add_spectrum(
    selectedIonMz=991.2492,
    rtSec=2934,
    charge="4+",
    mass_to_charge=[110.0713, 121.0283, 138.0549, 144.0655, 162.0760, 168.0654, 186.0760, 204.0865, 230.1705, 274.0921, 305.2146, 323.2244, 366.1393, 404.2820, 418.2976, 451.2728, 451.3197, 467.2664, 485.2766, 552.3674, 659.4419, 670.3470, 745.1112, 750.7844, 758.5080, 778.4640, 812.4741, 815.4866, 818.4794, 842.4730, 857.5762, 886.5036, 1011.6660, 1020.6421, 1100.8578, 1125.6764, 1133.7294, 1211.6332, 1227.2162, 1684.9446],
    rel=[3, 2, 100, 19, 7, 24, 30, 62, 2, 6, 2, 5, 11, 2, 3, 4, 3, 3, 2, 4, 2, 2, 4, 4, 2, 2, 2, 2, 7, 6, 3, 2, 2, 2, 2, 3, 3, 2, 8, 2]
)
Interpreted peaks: immonium H = 110.0713, HexNAc fragment = 138.0549, HexNAc fragment = 144.0655, HexNAc-2H2O = 168.0654, HexNAc-H2O = 186.0760, HexNAc = 204.0865, NeuAc-H2O = 274.0921, intact tag = 305.2146, HexHexNAc = 366.1393, b(1) = 418.2976, y(1) = 451.3197, y(2) = 552.3674, b(3) = 659.4419, Y0 3+ = 750.7844, b(4) = 758.5080, Y1 3+ = 818.4794, b(5) = 857.5762, b(6) = 1020.6421, Y0 2+ = 1125.6764, b(7) = 1133.7294, Y1 2+ = 1227.2162
First choice: (tmtpro)-LLQVVYLHSNN(HexNAc3Hex5NeuAc1)ITK(tmtpro) as its M+1 isotope, probability 0.90
Mods: a TMTpro tag on the N-terminus, an N-glycan of composition HexNAc3Hex5NeuAc1 on N11 and a TMTpro tag on K14
Chemical formula: C156[13C]14H280N26[15N]4O75
Matched intensity: 84%
Organism: Homo sapiens
Stretches of unproven order: L2-Q3, H8-I12

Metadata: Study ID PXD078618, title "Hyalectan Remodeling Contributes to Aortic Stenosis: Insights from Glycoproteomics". The sample comes from Homo sapiens. Recorded for this sample: material: aortic valve leaflet; extract: guanidine HCl extract, glycopeptide enriched (HILIC-Z); multiplexed groups: control valve, noncalcified and calcified regions of diseased valve, pooled reference. Peptides were generated by digestion with trypsin. Setup: Orbitrap Ascend, HCD.